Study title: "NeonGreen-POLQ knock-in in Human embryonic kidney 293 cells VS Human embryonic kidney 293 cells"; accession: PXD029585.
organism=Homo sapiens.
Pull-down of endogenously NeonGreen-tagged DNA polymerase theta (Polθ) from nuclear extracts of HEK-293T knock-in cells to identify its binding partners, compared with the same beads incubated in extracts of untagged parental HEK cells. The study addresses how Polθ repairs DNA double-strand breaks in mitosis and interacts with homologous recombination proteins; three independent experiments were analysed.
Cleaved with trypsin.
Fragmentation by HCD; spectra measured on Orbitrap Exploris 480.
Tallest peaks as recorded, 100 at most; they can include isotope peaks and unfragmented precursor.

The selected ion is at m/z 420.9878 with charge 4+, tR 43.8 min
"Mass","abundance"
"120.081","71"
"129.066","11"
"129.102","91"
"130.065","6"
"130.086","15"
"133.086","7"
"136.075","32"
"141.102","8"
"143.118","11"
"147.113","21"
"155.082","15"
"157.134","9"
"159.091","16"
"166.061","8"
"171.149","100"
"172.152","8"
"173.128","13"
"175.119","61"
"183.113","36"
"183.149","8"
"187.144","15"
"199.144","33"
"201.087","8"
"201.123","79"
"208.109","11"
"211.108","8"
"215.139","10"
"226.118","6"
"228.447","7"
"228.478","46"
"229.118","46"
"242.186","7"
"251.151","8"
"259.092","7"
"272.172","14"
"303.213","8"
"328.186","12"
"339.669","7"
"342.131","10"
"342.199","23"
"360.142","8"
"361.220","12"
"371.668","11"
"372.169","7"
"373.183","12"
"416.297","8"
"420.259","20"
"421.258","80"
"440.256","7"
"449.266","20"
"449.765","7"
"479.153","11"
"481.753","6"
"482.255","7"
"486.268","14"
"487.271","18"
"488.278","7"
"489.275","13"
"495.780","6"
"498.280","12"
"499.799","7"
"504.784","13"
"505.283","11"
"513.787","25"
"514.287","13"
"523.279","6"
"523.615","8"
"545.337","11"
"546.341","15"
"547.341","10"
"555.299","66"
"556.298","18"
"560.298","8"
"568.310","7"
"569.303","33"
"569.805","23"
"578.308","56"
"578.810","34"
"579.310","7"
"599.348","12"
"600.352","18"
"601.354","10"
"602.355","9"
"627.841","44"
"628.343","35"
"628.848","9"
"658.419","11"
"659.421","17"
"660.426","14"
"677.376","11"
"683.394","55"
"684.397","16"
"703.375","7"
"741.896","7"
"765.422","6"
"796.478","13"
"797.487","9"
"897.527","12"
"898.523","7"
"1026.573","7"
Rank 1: VVEVVEETIKGHSVR
Posterior probability: 99%
PTMs: none | Elemental formula: C73H125N21O24 | Calculated mass: 1679.9206 Da | Precursor mass error: +0.9 ppm | Matched intensity: 44% | Precursor neutral mass: 1679.922 Da
Assigned peaks:
* 175.119 = y1+
* 361.220 = y3+
* 498.280 = y4+
* 555.299 = y5+
* 683.394 = y6+
* 342.199 = y6++
* 796.478 = y7+
* 897.527 = y8+
* 449.266 = y8++
* 1026.573 = y9+
* 513.787 = y9++
* 578.308 = y10++
* 627.841 = y11++
* 677.376 = y12++
* 741.896 = y13++
* 199.144 = b2+
* 328.186 = b3+
* 440.256 = y8-H2O++
* 504.784 = y9-H2O++
* 569.303 = y10-H2O++
* 171.149 = a2+
* 342.131 = internal EET-H2O
* 360.142 = internal EET
* 172.152 = a2+ iso1
* 449.765 = y8++ iso1
* 505.283 = y9-H2O++ iso1
* 514.287 = y9++ iso1
* 556.298 = y5+ iso1
* 569.805 = y10-H2O++ iso1
* 578.810 = y10++ iso1
* 579.310 = y10++ iso2
* 628.343 = y11++ iso1
* 628.848 = y11++ iso2
* 684.397 = y6+ iso1
* 797.487 = y7+ iso1
* 898.523 = y8+ iso1